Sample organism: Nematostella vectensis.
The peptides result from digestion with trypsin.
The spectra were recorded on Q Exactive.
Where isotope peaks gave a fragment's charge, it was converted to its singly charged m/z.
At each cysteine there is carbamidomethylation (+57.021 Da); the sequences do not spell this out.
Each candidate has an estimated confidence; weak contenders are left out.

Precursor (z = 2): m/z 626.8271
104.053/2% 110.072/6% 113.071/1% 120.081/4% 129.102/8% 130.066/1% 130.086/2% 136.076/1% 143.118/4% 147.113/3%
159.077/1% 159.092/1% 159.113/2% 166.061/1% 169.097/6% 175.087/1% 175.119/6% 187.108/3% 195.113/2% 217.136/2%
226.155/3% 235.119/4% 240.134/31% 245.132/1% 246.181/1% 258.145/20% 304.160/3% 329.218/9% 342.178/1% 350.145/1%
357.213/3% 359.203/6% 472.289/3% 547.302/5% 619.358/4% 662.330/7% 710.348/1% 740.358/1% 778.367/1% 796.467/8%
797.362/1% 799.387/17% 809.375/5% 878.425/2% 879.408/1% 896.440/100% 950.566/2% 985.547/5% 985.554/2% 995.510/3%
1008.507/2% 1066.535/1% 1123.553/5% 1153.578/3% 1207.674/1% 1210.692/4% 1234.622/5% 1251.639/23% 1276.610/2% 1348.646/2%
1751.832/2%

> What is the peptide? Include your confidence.
VSAVPHDLQMR
Estimated confidence: 0.99

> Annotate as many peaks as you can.
* 104.053 = Imm-M
* 110.072 = Imm-H
* 159.077 = internal-SA
* 159.113 = a2
* 169.097 = b2-H2O
* 175.119 = y1
* 187.108 = b2
* 235.119 = internal-PH
* 240.134 = b3-H2O
* 258.145 = b3
* 329.218 = a4
* 350.145 = internal-PHD
* 357.213 = b4
* 547.302 = y4
* 662.330 = y5
* 799.387 = y6
* 878.425 = y7-H2O
* 879.408 = y7-NH3
* 896.440 = y7
* 995.510 = y8
* 1153.578 = y10

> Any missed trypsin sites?
No, none.

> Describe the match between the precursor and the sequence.
m/z (calc) = 626.8270; error = +0.2 ppm.